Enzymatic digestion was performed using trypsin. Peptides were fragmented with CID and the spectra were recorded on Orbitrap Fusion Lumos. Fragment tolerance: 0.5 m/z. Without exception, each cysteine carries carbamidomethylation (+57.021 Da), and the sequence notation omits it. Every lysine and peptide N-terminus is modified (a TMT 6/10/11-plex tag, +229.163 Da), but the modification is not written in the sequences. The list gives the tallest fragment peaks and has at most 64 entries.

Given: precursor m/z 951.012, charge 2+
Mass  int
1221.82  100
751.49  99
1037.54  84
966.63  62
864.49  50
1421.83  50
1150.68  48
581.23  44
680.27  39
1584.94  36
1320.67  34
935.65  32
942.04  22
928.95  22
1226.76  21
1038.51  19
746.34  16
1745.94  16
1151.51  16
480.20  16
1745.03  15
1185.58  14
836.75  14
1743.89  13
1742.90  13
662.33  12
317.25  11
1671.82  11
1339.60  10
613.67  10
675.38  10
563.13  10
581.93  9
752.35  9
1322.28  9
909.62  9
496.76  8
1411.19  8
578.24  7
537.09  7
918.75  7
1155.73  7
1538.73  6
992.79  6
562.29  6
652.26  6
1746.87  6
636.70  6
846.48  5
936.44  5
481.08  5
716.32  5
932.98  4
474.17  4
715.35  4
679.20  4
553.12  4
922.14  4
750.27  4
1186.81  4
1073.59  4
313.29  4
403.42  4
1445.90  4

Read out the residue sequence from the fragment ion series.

Precursor (2+) at m/z 951.012: neutral mass 1900.009 Da.

y series, C-terminal residue first, counted from water plus a proton (19.018):
y 562.29: +543.27 = a gap, perhaps K(+229.16) + W
y 675.38: +113.09 = L/I
y 746.34: +70.96 = A
y 909.62: +163.28 = Y
y 966.63: +57.01 = G
y 1037.54: +70.91 = A
y 1150.68: +113.14 = L/I
y 1221.82: +71.14 = A
y 1320.67: +98.85 = V
y 1421.83: +101.16 = T
y 1584.94: +163.11 = Y
The whole peptide (MH+) lies 316.08 above the last y ion, matching S with the terminal +229.16

Take a proton (1.007) as the start and read the b series from the N-terminus:
b1 317.25: +316.24 = S with the terminal +229.16
b2 480.20: +162.95 = Y
b3 581.23: +101.03 = T
b4 680.27: +99.04 = V
b5 751.49: +71.22 = A
b6 864.49: +113.00 = L/I
b7 935.65: +71.16 = A
b8 992.79: +57.14 = G
b9 1155.73: +162.94 = Y
b10 1226.76: +71.03 = A
b11 1339.60: +112.84 = L/I
b13 1538.73: +199.13 = a gap, perhaps A + Q
Spacing between the final b ion and MH+ minus water: 344.28 = residues left unassigned

Result: SYTVALAGYAL{199.13}{344.28}, incomplete where a mass is shown. Each L may be isoleucine.

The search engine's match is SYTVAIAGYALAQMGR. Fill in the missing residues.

AQ accounts for the 199.13 gap (calc. 199.096).
MGR accounts for the 344.28 gap (calc. 344.163).
Peptide mass: 1900.008 Da (calculated).

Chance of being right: 99%
Peak identities: y5 = 562.29; y6 +L = 675.38; y7 +A = 746.34; y8 +Y = 909.62; y9 +G = 966.63; y10 +A = 1037.54; y11 +I = 1150.68; y12 +A = 1221.82; y13 +V = 1320.67; y14 +T = 1421.83; y15 +Y = 1584.94; b1 +S = 317.25; b2 +Y = 480.20; b3 +T = 581.23; b4 +V = 680.27; b5 +A = 751.49; b6 +I = 864.49; b7 +A = 935.65; b8 +G = 992.79; b9 +Y = 1155.73; b10 +A = 1226.76; b11 +L = 1339.60; b13 +AQ = 1538.73; y4-NH3 = 474.17; b4-H2O = 662.33; b6-H2O = 846.48; a6 = 836.75; parent-H2O^2 = 942.04; b2+i = 481.08; b5+i = 752.35; y10+i = 1038.51; y11+i = 1151.51